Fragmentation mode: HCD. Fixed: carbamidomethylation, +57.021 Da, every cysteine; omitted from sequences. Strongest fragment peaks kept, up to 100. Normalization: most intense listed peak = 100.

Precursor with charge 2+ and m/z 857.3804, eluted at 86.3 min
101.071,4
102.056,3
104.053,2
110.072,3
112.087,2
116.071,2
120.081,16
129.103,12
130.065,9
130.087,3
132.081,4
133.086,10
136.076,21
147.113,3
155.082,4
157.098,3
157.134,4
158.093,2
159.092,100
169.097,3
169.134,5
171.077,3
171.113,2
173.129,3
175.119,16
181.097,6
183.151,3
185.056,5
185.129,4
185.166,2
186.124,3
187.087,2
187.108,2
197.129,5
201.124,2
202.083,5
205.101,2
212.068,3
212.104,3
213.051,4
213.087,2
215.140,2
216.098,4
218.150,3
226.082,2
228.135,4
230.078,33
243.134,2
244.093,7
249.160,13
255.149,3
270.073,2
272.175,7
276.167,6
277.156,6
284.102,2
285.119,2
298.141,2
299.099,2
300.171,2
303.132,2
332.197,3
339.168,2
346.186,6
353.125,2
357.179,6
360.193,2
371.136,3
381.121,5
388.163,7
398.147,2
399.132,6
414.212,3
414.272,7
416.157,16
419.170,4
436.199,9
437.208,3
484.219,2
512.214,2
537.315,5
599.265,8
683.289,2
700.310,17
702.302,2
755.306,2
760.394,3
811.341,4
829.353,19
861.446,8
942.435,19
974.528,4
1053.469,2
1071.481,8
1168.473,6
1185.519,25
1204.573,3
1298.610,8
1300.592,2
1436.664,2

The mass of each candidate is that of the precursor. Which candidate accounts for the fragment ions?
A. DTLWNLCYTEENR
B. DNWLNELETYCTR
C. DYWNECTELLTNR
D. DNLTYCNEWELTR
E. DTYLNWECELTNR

The answer is B.

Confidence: 0.99
Annotated peaks: immonium E = 102.056, immonium R-NH3 = 112.087, immonium Y = 136.076, y1-NH3 = 158.093, immonium W = 159.092, y1 = 175.119, a2 = 202.083, b2-H2O = 212.068, b2-NH3 = 213.051, internal-EL-CO = 215.140, internal-NE-CO = 216.098, internal-NE-H2O = 226.082, internal-LN = 228.135, b2 = 230.078, internal-EL = 243.134, internal-NE = 244.093, internal-WL-CO = 272.175, y2 = 276.167, internal-WL = 300.171, internal-LNE-H2O = 339.168, internal-LNE = 357.179, a3 = 388.163, b3-H2O = 398.147, b3-NH3 = 399.132, internal-NWL = 414.212, b3 = 416.157, y3-NH3 = 419.170, y3 = 436.199, b4-NH3 = 512.214, y4 = 599.265, y5-NH3 = 683.289, y5 = 700.310, b6-NH3 = 755.306, y6-H2O = 811.341, y6 = 829.353, y7 = 942.435, y8-H2O = 1053.469, y8 = 1071.481, y9 = 1185.519, y10 = 1298.610